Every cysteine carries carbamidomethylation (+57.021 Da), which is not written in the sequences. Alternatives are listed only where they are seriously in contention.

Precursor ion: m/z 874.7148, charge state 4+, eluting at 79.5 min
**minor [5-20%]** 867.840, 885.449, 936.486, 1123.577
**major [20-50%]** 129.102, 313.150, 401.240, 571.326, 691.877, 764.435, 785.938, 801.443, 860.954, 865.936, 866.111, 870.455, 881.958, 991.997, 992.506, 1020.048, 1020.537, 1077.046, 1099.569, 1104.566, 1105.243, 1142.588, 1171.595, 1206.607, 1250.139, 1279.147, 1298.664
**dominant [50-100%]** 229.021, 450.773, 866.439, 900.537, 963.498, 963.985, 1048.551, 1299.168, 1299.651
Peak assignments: nothing assigned
Leading candidate: no peptide assigned
Precursor neutral mass: 3494.830 Da

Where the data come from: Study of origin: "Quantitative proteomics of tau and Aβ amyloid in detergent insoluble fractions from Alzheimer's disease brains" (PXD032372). The analysed material came from Homo sapiens. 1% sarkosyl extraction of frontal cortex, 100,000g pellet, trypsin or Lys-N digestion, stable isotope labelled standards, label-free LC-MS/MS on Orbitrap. The sample: material: frontal cortex; clinical group: Alzheimer's disease. The protease used was Lys-N. Acquisition: HCD on Orbitrap Eclipse.